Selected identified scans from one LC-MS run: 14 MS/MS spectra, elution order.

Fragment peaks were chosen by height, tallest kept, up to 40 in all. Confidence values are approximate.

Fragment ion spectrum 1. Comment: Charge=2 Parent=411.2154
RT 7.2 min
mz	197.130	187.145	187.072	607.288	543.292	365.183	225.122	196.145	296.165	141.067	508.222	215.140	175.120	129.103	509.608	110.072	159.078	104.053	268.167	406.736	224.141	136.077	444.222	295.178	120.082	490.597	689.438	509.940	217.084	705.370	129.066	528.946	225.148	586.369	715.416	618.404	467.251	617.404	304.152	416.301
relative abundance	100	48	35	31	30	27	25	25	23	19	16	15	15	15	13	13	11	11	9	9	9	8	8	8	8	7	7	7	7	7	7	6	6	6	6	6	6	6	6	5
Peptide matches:
* TLVM[+15.9949]EGR	fairly high
Ions assigned:
mz,ion
104.053,M immonium
175.120,y1
187.145,a2
197.130,b2-H2O
215.140,b2
304.152,y5 2+
444.222,y4-CH4SO
508.222,y4
543.292,y5-CH4SO
607.288,y5

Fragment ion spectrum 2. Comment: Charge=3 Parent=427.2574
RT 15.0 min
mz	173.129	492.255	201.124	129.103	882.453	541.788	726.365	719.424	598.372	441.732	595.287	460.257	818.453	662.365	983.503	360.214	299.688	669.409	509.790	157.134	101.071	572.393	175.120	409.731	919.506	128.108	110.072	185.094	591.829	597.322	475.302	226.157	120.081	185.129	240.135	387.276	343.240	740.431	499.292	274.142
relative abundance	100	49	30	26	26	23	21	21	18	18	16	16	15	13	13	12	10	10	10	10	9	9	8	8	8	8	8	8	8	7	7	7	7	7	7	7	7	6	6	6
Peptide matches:
* RPEPDLGKVLR	fairly high
Ions assigned:
mz,ion
175.120,y1
343.240,y6 2+
387.276,y3
572.393,y5
595.287,b5
Likely co-fragmented peptide: TVVTGVEM[+15.9949]FRK, charge 3, m/z 428.23; its peaks: b2 201.124, y4 597.322, y5 726.365, y7 882.453, y8 983.503

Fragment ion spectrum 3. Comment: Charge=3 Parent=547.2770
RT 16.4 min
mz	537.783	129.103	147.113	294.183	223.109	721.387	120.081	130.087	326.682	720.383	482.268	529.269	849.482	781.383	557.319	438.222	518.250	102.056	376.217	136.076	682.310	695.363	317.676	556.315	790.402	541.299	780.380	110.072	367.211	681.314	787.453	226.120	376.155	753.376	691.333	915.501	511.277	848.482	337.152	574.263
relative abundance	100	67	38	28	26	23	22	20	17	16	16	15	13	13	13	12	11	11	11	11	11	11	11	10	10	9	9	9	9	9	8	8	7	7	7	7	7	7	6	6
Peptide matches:
* SYM[+15.9949]DLVQAANQQKK	fairly high
Ions assigned:
mz,ion
129.103,y1-H2O
130.087,y1-NH3
136.076,Y immonium
147.113,y1
223.109,a2
695.363,y12 2+
787.453,y7
915.501,y8

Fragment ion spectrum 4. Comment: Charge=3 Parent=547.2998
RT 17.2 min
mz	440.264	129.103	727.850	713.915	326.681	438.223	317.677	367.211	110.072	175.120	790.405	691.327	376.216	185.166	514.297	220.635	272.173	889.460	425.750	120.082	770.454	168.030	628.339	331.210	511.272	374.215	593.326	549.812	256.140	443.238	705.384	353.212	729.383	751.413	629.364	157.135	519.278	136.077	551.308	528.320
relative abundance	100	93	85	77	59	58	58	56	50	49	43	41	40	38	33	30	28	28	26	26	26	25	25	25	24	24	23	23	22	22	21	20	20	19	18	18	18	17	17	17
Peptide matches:
* RGSHITVVVGDKKED	high
Ions assigned:
mz,ion
110.072,H immonium
317.677,b6-H2O 2+
326.681,b6 2+
367.211,b7-H2O 2+
376.216,b7 2+
425.750,b8 2+
438.223,b4
519.278,y4
551.308,b5
593.326,y11-NH3 2+
691.327,y6
751.413,b7
790.405,y7
889.460,y8

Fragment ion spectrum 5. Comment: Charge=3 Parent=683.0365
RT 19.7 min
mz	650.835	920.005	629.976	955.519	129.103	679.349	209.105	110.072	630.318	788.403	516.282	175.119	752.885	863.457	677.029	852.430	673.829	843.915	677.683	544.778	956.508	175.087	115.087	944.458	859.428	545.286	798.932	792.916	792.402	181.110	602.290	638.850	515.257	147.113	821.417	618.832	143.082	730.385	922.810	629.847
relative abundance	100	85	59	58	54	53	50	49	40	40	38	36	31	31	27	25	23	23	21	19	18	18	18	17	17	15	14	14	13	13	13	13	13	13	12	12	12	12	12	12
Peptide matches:
* HAIELAWERGHTETLKR	fairly high
Ions assigned:
mz,ion
110.072,H immonium
175.119,y1
181.110,a2
209.105,b2
544.778,b9-H2O 2+
545.286,b9-NH3 2+
650.835,b11 2+
677.029,precursor-H2O 3+
798.932,y13 2+
821.417,b7
863.457,y14 2+
920.005,y15 2+
955.519,y16 2+

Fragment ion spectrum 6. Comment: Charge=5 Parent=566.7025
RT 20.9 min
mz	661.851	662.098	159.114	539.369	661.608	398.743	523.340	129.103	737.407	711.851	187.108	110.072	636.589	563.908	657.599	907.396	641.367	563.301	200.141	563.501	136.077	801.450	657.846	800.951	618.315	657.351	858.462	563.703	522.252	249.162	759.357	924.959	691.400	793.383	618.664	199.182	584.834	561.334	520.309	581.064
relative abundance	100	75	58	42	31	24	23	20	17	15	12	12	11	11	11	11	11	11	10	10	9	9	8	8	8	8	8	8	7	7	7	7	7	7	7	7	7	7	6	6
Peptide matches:
* SVTADRVFTHDGYVLEKDGRPIPTR	fairly high
Ions assigned:
mz,ion
110.072,H immonium
136.077,Y immonium
159.114,a2
187.108,b2
398.743,y7 2+
520.309,y9 2+
563.301,precursor-NH3 5+
563.501,precursor-NH3 5+ iso1
563.703,precursor-NH3 5+ iso2
563.908,precursor-NH3 5+ iso3
584.834,y10 2+
618.315,y16 3+
641.367,y11 2+
800.951,y14 2+
801.450,y14 2+ iso1
858.462,y15 2+

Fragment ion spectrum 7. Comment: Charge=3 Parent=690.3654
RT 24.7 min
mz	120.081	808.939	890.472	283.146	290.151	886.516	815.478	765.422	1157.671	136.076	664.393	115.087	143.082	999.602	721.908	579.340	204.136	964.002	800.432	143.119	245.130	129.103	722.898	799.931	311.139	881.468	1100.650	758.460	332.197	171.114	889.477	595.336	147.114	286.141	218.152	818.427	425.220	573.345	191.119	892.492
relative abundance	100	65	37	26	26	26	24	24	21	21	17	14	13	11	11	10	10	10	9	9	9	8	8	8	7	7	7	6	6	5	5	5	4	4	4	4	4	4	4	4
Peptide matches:
* AAFYSSDGLGTLAGGKQLQGK	high
Ions assigned:
mz,ion
115.087,a2
120.081,F immonium
129.103,y1-H2O
136.076,Y immonium
143.082,b2
143.119,int GL-CO
147.114,y1
171.114,int GL
204.136,y2
283.146,int FY-CO
286.141,int DGL
290.151,b3
311.139,int FY
332.197,y3
573.345,y5
579.340,y12 2+
664.393,y14 2+
721.908,y15 2+
758.460,y7
765.422,y16 2+
799.931,y17-H2O 2+
800.432,y17-NH3 2+
808.939,y17 2+
815.478,y8
881.468,y18-H2O 2+
886.516,y9
890.472,y18 2+
964.002,y19 2+
999.602,y10
1100.650,y11
1157.671,y12

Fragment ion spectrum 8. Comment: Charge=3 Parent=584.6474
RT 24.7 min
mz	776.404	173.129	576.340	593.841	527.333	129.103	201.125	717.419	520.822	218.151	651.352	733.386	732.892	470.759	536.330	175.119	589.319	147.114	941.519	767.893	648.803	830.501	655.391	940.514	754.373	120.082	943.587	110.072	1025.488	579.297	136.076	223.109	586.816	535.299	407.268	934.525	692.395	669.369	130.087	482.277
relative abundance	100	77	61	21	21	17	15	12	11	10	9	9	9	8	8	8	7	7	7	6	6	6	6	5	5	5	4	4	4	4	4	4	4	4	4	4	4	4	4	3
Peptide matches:
* SISYDDRFIQPAAIR	high
Ions assigned:
mz,ion
120.082,F immonium
136.076,Y immonium
173.129,a2
175.119,y1
201.125,b2
527.333,y5
536.330,y9 2+
593.841,y10 2+
651.352,y11 2+
655.391,y6
732.892,y12 2+
767.893,y13-NH3 2+
776.404,y13 2+

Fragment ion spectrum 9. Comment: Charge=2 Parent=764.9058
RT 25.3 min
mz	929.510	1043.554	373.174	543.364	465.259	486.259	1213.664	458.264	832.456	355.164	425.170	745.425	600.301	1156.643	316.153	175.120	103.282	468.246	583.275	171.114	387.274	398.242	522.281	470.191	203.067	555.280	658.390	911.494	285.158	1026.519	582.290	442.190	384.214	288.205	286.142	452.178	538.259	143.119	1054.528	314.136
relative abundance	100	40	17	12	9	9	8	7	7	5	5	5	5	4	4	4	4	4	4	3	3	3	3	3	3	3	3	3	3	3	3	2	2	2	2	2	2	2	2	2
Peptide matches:
* SDLGLNPSSDGVVIR	high
Ions assigned:
mz,ion
143.119,int LG-CO
171.114,int LG
175.120,y1
203.067,b2
285.158,int GLN
286.142,int DLG
288.205,y2
316.153,b3
355.164,b4-H2O
373.174,b4
387.274,y3
398.242,int LGLN
458.264,a5
465.259,y9 2+
468.246,b5-H2O
486.259,b5
522.281,y10 2+
543.364,y5
582.290,b6-H2O
583.275,b6-NH3
600.301,b6
658.390,y6
745.425,y7
832.456,y8
911.494,y9-H2O
929.510,y9
1026.519,y10-NH3
1043.554,y10
1156.643,y11
1213.664,y12

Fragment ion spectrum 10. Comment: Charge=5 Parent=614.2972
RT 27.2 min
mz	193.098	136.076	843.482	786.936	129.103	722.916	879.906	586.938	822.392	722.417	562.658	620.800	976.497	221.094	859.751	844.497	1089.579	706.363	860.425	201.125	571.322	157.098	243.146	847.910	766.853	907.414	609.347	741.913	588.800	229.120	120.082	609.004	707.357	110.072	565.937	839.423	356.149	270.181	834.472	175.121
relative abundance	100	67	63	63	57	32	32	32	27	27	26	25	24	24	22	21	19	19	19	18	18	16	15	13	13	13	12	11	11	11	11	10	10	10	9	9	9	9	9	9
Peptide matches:
* GYGGGVIGRYTDLPEEYPHVAEFHTM[+15.9949]R	fairly high
Ions assigned:
mz,ion
110.072,H immonium
120.082,F immonium
136.076,Y immonium
175.121,y1
193.098,a2
221.094,b2
270.181,int GVI
356.149,int PEE
586.938,y14 3+
588.800,y10-CH4SO 2+
620.800,y10 2+
766.853,y12 2+
847.910,y14-CH4SO 2+
859.751,y21 3+
879.906,y14 2+
907.414,y7

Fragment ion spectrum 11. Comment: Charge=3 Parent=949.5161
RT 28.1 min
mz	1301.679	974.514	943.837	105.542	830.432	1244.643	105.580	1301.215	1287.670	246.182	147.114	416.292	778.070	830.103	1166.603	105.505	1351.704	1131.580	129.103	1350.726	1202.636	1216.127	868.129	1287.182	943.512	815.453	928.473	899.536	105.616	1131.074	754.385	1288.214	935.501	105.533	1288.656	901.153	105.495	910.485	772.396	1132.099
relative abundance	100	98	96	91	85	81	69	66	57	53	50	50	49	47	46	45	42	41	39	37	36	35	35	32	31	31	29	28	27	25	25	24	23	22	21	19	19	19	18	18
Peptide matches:
* NRQEAVKLYDRNALFEPSEAVGIVK	fairly high
Ions assigned:
mz,ion
129.103,y1-H2O
147.114,y1
246.182,y2
416.292,y4
815.453,y15 2+
899.536,y9
943.512,precursor-H2O 3+
943.837,precursor-NH3 3+
974.514,b16 2+
1131.074,b19 2+
1131.580,b19 2+ iso1
1166.603,b20 2+
1216.127,b21 2+
1244.643,b22 2+
1350.726,b24 2+

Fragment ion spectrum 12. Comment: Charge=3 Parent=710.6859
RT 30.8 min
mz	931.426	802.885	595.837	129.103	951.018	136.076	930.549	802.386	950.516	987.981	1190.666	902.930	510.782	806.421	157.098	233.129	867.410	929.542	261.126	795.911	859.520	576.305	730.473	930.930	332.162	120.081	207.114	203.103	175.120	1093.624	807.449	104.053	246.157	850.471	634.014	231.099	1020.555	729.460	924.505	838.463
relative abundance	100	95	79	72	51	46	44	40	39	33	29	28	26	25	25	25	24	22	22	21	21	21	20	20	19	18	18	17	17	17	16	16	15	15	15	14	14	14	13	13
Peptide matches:
* GVLGAEPWTEGMREEIEAR	fairly high
Ions assigned:
mz,ion
104.053,M immonium
129.103,a2
157.098,b2
175.120,y1
246.157,y2
802.386,y13 2+
930.930,y16 2+

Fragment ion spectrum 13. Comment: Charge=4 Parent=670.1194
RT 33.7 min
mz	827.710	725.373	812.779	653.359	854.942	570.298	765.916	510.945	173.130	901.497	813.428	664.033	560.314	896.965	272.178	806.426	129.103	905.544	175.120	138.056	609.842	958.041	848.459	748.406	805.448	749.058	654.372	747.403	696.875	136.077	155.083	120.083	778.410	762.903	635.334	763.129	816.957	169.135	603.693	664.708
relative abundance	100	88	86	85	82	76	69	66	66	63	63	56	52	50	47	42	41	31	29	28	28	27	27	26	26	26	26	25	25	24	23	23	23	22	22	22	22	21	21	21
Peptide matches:
* AGIPVMGHIGLTPQSVSALGGFRAQGR	fairly high
Ions assigned:
mz,ion
120.083,F immonium
175.120,y1
510.945,y15 3+
560.314,y11 2+
570.298,int PQSVSA
609.842,y12 2+
653.359,y13 2+
747.403,y22 3+
765.916,y15 2+
812.779,y24 3+
848.459,y8
901.497,y18 2+
958.041,y19 2+

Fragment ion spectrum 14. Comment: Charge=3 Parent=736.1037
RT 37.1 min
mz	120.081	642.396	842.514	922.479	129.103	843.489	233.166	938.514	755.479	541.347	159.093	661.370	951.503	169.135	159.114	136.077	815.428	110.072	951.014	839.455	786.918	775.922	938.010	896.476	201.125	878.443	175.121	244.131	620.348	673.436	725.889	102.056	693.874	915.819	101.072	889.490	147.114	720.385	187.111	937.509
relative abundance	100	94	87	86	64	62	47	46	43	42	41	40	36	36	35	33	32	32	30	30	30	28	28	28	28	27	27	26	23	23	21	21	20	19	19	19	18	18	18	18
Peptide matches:
* SVGILPKELAENLSITGPVLR	fairly high
Ions assigned:
mz,ion
102.056,E immonium
159.114,a2
175.121,y1
187.111,b2
244.131,b3
541.347,y5
642.396,y6
755.479,y7
842.514,y8

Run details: Sample source (organism): Acididesulfobacillus acetoxydans. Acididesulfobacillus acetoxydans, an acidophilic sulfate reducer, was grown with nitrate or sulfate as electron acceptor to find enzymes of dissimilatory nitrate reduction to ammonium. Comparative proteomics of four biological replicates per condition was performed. Sample conditions: strain: DSM 29876; material: cells; medium: anoxic basal medium with glycerol and yeast extract; time: mid-exponential phase; treatment: sulfate as electron acceptor (20 mM sulfate). Protease for the digest: trypsin. The fragmentation method was HCD, and the measurements were made on Orbitrap Exploris 480.